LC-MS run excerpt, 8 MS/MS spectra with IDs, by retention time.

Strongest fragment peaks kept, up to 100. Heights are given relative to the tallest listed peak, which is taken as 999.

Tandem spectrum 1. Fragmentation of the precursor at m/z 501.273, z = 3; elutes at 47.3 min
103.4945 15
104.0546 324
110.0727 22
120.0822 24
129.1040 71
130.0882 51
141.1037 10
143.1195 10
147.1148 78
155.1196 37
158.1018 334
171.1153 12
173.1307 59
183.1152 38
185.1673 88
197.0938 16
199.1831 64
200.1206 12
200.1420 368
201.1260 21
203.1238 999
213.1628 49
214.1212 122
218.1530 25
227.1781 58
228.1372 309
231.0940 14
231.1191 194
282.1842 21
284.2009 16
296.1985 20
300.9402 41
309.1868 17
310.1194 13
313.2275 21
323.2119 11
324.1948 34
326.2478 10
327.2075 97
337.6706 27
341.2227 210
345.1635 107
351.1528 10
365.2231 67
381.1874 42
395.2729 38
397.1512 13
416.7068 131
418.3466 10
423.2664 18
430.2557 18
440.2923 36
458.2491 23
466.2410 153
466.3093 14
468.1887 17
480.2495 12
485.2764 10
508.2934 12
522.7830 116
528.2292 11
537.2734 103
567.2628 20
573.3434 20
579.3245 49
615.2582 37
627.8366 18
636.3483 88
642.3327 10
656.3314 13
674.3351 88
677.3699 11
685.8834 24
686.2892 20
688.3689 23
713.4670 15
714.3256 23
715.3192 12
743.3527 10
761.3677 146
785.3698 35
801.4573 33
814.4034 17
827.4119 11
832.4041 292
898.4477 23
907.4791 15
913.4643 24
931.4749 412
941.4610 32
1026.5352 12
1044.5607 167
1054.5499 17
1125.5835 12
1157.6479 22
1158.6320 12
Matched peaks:
y1+	147.1148
y2+	218.1530
y3+	365.2231
y3++	183.1152
y4+	480.2495
y5+	537.2734
y6+	674.3351
y6++	337.6706
y7+	761.3677
y7++	381.1874
y8+	832.4041
y8++	416.7068
y9+	931.4749
y9++	466.2410
y10+	1044.5607
y10++	522.7830
y11+	1157.6479
y11++	579.3245
y12++	636.3483
y13++	685.8834
b2+	231.1191
b3+	345.1635
b4+	458.2491
y1-H2O+	129.1040
y1-NH3+	130.0882
y2-H2O+	200.1420
y2-NH3+	201.1260
y7-H2O+	743.3527
y9-H2O+	913.4643
y12-NH3++	627.8366
y13-NH3++	677.3699
a2+	203.1238
a4+	430.2557
internal-VA-CO	143.1195
internal-VA	171.1153
internal-IV-CO	185.1673
internal-LI-CO	199.1831
internal-IV	213.1628
internal-VN	214.1212
internal-LI	227.1781
internal-NL	228.1372
internal-IVA	284.2009
internal-HGD	310.1194
internal-LIV	326.2478
internal-VNL	327.2075
internal-NLI	341.2227
internal-SHGD	397.1512
internal-VNLI	440.2923
Imm-M	104.0546
Imm-H	110.0727
Imm-F	120.0822
Putative peptide: MVNLIVASHGDFAK 99%
Observed mass: 1500.797 Da

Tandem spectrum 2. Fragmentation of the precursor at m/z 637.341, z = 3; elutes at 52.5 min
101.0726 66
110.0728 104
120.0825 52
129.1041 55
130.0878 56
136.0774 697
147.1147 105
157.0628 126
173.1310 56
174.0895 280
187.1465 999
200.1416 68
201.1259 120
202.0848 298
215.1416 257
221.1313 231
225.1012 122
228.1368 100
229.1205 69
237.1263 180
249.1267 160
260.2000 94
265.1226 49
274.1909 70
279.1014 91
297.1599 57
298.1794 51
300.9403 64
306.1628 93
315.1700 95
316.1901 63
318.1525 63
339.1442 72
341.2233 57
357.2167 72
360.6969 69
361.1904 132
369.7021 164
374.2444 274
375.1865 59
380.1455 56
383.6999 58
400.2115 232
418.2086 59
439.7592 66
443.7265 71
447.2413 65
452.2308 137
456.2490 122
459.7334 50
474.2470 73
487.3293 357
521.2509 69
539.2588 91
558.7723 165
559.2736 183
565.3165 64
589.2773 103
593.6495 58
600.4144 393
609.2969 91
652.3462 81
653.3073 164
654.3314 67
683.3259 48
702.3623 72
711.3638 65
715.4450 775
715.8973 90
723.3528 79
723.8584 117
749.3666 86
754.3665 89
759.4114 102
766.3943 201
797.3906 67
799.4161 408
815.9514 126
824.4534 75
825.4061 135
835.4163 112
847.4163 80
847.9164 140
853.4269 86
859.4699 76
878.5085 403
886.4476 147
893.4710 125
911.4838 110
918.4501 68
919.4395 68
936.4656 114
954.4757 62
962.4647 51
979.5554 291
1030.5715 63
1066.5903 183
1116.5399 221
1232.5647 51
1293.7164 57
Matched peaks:
y4+	474.2470
y5+	589.2773
y6+	702.3623
y7+	799.4161
y7++	400.2115
y8+	886.4476
y8++	443.7265
b6+	711.3638
b7+	824.4534
b8+	911.4838
b8++	456.2490
b8-H2O+	893.4710
b8-H2O++	447.2413
Imm-Q	101.0726
Putative peptide: WRPVDGLSLSPLDNQGR 90%
Observed mass: 1909.001 Da
Probable co-eluting peptide: TITFLDTPGHAAFTEMR [z=3] - b2+ 215.1416, y2+ 306.1628, b3+ 316.1901, y5+ 683.3259, y6+ 754.3665, y7+ 825.4061, y8+ 962.4647, y10+ 1116.5399

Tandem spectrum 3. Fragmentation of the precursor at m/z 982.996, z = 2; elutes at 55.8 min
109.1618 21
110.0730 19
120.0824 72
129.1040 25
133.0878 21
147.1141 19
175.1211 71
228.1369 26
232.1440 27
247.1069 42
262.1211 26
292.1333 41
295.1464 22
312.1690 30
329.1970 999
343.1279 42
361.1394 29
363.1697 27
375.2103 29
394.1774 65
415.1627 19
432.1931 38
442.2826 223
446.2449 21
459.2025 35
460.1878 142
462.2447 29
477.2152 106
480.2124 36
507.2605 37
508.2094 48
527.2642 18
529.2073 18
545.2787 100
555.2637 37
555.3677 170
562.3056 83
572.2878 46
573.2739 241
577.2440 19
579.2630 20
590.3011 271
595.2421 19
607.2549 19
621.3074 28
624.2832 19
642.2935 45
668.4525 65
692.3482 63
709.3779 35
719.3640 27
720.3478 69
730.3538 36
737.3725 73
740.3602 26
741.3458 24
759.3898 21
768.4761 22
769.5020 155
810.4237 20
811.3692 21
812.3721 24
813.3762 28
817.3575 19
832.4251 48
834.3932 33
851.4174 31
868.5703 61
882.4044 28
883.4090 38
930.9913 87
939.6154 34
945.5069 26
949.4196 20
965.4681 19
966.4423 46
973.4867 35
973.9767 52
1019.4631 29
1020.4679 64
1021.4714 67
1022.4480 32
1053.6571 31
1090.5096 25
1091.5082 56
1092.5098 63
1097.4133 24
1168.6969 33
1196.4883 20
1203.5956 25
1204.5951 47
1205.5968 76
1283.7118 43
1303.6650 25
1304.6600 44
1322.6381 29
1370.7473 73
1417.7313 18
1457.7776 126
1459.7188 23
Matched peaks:
y1+	175.1211
y2+	232.1440
y3+	329.1970
y4+	442.2826
y5+	555.3677
y6+	668.4525
y7+	769.5020
y8+	868.5703
y9+	939.6154
y10+	1053.6571
y12+	1283.7118
y13+	1370.7473
y14+	1457.7776
b4+	361.1394
b5+	508.2094
b6+	595.2421
b11+	1097.4133
b12+	1196.4883
y3-NH3+	312.1690
b4-H2O+	343.1279
a5+	480.2124
internal-GFS	292.1333
Imm-F	120.0824
Putative peptide: SDTGFSSDDNAVTILIPGR 99%
Observed mass: 1963.977 Da

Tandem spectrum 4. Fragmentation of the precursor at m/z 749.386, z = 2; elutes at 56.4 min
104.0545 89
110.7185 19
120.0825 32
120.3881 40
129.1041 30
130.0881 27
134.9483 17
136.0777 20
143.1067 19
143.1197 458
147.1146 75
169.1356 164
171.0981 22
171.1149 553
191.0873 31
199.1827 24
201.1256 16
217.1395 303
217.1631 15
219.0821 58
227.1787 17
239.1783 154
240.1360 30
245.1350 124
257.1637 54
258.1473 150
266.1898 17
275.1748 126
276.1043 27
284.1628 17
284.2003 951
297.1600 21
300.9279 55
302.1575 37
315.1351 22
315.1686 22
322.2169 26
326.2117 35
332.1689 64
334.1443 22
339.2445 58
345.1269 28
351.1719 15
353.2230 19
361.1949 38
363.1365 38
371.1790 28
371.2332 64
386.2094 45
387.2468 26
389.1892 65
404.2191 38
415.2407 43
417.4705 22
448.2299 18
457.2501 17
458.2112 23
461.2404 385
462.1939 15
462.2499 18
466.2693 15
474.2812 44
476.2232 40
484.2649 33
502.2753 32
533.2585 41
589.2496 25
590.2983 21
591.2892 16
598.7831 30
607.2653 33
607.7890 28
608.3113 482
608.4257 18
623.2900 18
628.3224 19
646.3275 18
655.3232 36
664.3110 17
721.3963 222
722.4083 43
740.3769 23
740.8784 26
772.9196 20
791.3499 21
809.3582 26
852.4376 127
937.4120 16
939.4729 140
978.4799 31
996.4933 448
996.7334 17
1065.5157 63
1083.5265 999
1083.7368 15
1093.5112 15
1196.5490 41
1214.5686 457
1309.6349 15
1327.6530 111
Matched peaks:
y1+	147.1146
y2+	275.1748
y3+	404.2191
y4+	461.2404
y5+	608.3113
y6+	721.3963
y7+	852.4376
y8+	939.4729
y9+	996.4933
y10+	1083.5265
y11+	1214.5686
y11++	607.7890
y12+	1327.6530
b2+	171.1149
b3+	284.2003
b4+	415.2407
b5+	502.2753
b7+	646.3275
y1-H2O+	129.1041
y1-NH3+	130.0881
y2-H2O+	257.1637
y2-NH3+	258.1473
y3-H2O+	386.2094
y5-H2O+	590.2983
y5-NH3+	591.2892
y9-H2O+	978.4799
y10-H2O+	1065.5157
y10-H2O++	533.2585
y11-H2O+	1196.5490
y11-H2O++	598.7831
y12-H2O+	1309.6349
y12-H2O++	655.3232
b3-H2O+	266.1898
b5-H2O+	484.2649
b7-H2O+	628.3224
a2+	143.1197
a4+	387.2468
a5+	474.2812
prec-H2O++	740.3769
prec-NH3++	740.8784
internal-MS-CO	191.0873
internal-IL-CO	199.1827
internal-LM-CO	217.1395
internal-MS	219.0821
internal-IL	227.1787
internal-LM	245.1350
internal-MSG	276.1043
internal-GEQ	315.1351
internal-LMS	332.1689
internal-FGE	334.1443
internal-MSGS	363.1365
internal-LMSG	389.1892
Imm-M	104.0545
Imm-F	120.0825
Putative peptide: GILMSGSMIFGEQK 99%
Observed mass: 1496.757 Da

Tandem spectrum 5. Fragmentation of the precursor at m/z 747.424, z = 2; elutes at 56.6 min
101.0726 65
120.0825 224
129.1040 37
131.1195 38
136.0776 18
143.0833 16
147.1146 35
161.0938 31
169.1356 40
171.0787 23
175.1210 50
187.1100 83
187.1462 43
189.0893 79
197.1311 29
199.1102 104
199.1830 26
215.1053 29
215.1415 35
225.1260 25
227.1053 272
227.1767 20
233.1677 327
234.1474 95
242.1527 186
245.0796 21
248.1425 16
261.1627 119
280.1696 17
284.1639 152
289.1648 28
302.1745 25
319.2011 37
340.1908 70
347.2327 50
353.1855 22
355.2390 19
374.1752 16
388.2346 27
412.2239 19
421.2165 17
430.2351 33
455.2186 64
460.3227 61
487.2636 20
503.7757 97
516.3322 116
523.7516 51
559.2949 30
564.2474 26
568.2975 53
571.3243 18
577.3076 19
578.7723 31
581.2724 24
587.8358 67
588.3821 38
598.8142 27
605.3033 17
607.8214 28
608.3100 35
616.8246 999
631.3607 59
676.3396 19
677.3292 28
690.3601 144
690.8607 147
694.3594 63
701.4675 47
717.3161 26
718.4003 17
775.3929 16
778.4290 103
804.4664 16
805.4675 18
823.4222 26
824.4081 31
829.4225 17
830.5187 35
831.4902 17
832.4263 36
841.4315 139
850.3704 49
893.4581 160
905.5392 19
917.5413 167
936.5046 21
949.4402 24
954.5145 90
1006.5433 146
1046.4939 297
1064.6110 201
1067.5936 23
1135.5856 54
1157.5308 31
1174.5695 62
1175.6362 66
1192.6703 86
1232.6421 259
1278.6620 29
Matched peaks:
y1+	147.1146
y2+	234.1474
y3+	347.2327
y4+	460.3227
y5+	588.3821
y6+	701.4675
y8+	917.5413
y9+	1064.6110
y10+	1192.6703
b2+	189.0893
b3+	302.1745
b4+	430.2351
b5+	577.3076
y1-H2O+	129.1040
y10-NH3+	1175.6362
y10-H2O++	587.8358
b2-H2O+	171.0787
b3-H2O+	284.1639
b4-H2O+	412.2239
b5-H2O+	559.2949
a2+	161.0938
internal-LQL	355.2390
Imm-Q	101.0726
Imm-F	120.0825
Putative peptide: STIQFSELQLLSK 99%
Observed mass: 1492.833 Da

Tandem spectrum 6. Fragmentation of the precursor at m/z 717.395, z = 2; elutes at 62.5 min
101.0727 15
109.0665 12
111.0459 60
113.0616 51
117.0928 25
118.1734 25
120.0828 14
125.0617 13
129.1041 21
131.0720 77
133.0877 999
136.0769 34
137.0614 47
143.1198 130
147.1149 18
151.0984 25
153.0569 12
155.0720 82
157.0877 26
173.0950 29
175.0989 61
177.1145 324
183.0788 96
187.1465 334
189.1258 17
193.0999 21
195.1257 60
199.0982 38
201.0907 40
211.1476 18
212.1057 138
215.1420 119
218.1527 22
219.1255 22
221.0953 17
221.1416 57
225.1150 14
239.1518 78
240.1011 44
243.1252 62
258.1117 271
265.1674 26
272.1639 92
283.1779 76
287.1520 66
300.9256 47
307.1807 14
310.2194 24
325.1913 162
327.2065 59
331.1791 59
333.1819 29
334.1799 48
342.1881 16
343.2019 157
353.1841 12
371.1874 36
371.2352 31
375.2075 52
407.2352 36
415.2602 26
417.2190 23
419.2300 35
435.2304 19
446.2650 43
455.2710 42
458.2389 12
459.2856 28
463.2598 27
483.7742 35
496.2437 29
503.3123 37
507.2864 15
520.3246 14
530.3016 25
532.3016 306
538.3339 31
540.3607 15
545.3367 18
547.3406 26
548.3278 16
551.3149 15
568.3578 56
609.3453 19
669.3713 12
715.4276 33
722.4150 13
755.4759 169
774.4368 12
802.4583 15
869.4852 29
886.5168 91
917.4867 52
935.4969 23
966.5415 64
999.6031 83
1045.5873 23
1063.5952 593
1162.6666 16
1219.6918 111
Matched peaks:
y1+	147.1149
y4+	496.2437
y6+	722.4150
y7+	869.4852
y8+	966.5415
y8++	483.7742
y9+	1063.5952
y9++	532.3016
b2+	201.0907
b3+	258.1117
y1-H2O+	129.1041
y9-H2O+	1045.5873
b2-H2O+	183.0788
b3-H2O+	240.1011
b4-H2O+	353.1841
a2+	173.0950
internal-PPF	342.1881
internal-IPPF	455.2710
internal-PPFLI	568.3578
internal-PPFLIF	715.4276
Imm-F	120.0828
Putative peptide: EAGIPPFLIFSDK 99%
Observed mass: 1432.775 Da
Probable co-eluting peptide: TLGYLMPLVLDAK [z=2] - b2+ 215.1420, y2+ 218.1527, b3+ 272.1639, y3+ 333.1819, b4+ 435.2304, y4+ 446.2650, y5+ 545.3367, y7+ 755.4759, y8+ 886.5168, y9+ 999.6031, y10+ 1162.6666, y11+ 1219.6918

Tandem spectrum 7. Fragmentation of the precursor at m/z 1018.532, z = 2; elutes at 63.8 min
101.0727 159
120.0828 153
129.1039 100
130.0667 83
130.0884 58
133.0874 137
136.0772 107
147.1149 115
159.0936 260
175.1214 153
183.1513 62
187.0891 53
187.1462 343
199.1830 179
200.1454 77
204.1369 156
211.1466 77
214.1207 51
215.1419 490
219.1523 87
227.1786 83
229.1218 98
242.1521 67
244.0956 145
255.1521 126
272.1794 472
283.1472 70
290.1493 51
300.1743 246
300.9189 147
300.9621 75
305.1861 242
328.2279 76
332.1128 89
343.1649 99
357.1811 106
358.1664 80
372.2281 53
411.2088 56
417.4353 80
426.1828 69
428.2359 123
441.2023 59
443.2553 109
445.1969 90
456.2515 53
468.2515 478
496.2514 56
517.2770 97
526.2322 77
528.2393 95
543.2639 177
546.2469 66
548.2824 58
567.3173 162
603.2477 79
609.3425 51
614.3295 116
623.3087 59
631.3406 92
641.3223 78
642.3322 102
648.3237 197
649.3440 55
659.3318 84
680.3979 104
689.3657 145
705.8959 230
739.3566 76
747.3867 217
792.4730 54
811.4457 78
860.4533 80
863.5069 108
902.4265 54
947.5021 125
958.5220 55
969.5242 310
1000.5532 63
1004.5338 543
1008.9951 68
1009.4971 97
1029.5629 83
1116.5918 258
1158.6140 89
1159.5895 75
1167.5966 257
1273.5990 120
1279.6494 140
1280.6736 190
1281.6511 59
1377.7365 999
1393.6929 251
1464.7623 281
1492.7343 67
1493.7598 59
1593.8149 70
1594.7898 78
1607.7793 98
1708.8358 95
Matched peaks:
y1+	175.1214
y2+	290.1493
y4+	517.2770
y5+	648.3237
y6+	747.3867
y8+	947.5021
y9+	1004.5338
y10+	1167.5966
y11+	1280.6736
y12+	1377.7365
y12++	689.3657
y13+	1464.7623
y14+	1593.8149
y15+	1708.8358
b2+	215.1419
b3+	328.2279
b4+	443.2553
b6+	659.3318
b6-H2O+	641.3223
a2+	187.1462
a6+	631.3406
internal-DES	332.1128
internal-NLD	343.1649
internal-LDE	358.1664
internal-LDES	445.1969
Imm-Y	136.0772
Putative peptide: TLLDESPLYGSIVMNLDR 99%
Observed mass: 2035.049 Da
Probable co-eluting peptide: WLQDVNYFGTMLVYTGK [z=2] - y1+ 147.1149, y2+ 204.1369, b2+ 300.1743, y3+ 305.1861, b3+ 428.2359, y4+ 468.2515, b4+ 543.2639, y5+ 567.3173, b5+ 642.3322, y7+ 811.4457, y9+ 969.5242, y10+ 1116.5918, y11+ 1279.6494, y12+ 1393.6929

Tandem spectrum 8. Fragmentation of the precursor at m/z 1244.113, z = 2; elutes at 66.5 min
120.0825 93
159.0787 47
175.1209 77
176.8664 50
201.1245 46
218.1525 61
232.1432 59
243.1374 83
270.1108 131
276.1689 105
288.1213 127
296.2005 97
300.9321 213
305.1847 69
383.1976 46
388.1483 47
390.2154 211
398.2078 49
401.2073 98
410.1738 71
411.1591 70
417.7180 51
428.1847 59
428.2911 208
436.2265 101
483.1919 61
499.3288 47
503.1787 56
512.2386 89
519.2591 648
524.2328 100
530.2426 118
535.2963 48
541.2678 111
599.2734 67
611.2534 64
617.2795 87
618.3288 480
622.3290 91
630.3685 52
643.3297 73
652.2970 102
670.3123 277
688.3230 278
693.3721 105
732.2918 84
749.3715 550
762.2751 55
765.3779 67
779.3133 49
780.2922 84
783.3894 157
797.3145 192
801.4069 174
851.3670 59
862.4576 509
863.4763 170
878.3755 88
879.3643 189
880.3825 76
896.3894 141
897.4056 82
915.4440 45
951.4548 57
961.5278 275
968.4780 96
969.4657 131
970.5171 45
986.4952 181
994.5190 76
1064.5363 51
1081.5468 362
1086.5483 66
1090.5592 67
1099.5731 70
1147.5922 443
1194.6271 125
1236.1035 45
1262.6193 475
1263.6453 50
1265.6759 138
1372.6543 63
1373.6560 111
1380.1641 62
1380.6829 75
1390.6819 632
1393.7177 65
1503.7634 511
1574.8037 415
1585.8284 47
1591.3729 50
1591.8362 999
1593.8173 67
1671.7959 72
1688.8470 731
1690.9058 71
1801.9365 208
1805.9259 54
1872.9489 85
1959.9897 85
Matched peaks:
y2+	218.1525
y3+	305.1847
y4+	436.2265
y5+	535.2963
y6+	622.3290
y7+	693.3721
y9+	863.4763
y10+	994.5190
y11+	1081.5468
y12+	1194.6271
y13+	1265.6759
y14+	1393.7177
y16+	1591.8362
y17+	1690.9058
y18+	1805.9259
b3+	410.1738
b5+	611.2534
b7+	797.3145
b8+	896.3894
y2-NH3+	201.1245
y11-NH3+	1064.5363
y16-NH3+	1574.8037
b7-H2O+	779.3133
b7-NH3+	780.2922
b8-H2O+	878.3755
b8-NH3+	879.3643
internal-ADVP	383.1976
internal-DNSA	388.1483
internal-PTQA	398.2078
Imm-F	120.0825
Putative peptide: FFDNSADVPTQAISMGIASVMSAK 99%
Source protein: Glucosamine-6-phosphate deaminase (nagB, A0A9Q3SZ62); Location: 160-183; Protein's organism: Leuconostoc gasicomitatum; Observed mass: 2486.211 Da

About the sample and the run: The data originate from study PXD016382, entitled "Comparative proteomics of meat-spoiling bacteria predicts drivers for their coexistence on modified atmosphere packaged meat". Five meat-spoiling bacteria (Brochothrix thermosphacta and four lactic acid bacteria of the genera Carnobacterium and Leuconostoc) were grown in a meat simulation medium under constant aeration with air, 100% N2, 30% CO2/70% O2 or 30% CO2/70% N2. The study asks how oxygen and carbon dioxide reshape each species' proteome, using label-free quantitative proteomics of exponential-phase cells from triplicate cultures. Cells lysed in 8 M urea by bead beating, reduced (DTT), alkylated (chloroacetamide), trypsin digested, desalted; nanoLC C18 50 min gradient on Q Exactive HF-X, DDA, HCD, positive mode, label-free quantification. Protein digestion was performed with trypsin. The spectra come from Q Exactive HF-X, and fragmentation was by HCD.